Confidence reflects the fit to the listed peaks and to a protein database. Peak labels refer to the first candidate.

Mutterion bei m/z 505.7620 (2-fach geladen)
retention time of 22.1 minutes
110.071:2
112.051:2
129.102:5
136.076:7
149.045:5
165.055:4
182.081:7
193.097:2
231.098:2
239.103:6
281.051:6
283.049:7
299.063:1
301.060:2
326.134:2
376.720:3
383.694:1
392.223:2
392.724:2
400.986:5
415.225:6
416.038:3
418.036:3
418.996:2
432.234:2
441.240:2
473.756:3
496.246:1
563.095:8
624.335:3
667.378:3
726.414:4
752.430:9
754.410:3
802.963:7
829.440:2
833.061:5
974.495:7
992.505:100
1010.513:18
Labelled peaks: immonium Y = 136.08, y1 = 182.08, a2 = 231.10, y2 = 239.10, y3 = 326.13, y7^2+ = 376.72, b8^2+ = 415.23, y8-H2O^2+ = 432.23, y8^2+ = 441.24, y5 = 496.25, y6 = 624.34, b6-H2O = 667.38, y7 = 752.43, b7-H2O = 754.41, b8 = 829.44, p = 1010.51
Candidate: EEKKGISGY - 0.99
Calculated mass: 1009.5080 Da
Precursor error: +1.4 ppm
Intensity explained: 29%
Protein: Intraflagellar transport protein 81 homolog (IFT81, Q8WYA0)
Protein's organism: Homo sapiens
Observed mass: 1009.509 Da
Order taken from the database: G5-I6

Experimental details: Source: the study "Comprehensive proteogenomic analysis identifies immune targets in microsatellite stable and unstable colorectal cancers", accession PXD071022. The material is from Homo sapiens. Was there a digestion step? No, the peptides were measured without protease treatment. Spectra from Orbitrap Ascend.